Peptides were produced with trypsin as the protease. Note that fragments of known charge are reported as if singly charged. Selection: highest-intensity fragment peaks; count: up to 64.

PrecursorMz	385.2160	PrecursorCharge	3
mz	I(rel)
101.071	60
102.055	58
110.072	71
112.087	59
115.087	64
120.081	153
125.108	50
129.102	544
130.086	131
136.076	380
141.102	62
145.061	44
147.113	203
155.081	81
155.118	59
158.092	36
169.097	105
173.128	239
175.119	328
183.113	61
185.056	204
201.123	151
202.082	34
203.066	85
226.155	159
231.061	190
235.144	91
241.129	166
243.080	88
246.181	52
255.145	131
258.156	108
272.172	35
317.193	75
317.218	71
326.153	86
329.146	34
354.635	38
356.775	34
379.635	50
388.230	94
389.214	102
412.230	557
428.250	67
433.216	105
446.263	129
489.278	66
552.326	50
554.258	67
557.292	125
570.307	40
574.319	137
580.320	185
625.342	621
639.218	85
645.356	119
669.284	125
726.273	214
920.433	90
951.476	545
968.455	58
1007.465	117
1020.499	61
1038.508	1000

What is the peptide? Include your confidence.
TRPGPAQEAVK
Estimated confidence: 99%

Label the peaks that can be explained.
Imm-Q = 101.07 | Imm-E = 102.06 | Imm-R-NH3 = 112.09 | y1-H2O = 129.10 | y1-NH3 = 130.09 | y1 = 147.11 | b2-NH3 = 241.13 | y2 = 246.18 | b5 2+ = 255.15 | b2 = 258.16 | y3 = 317.22 | internal AQE = 329.15 | b4 = 412.23 | y4-H2O = 428.25 | y4 = 446.26 | a6 = 552.33 | y5-NH3 = 557.29 | y5 = 574.32 | b6 = 580.32 | y6 = 645.36

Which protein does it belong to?
Charged multivesicular body protein 5-like (LOC104216347, A0A1U7VRZ1, Nicotiana sylvestris), residues 52 to 62 (shared; other genes: 1).

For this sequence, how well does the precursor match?
The m/z should be 385.2157 in theory, so the error is +0.9 ppm.

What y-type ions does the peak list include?
y1, y2, y3, y4, y5 and y6.

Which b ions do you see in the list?
b2, b4, b5 and b6.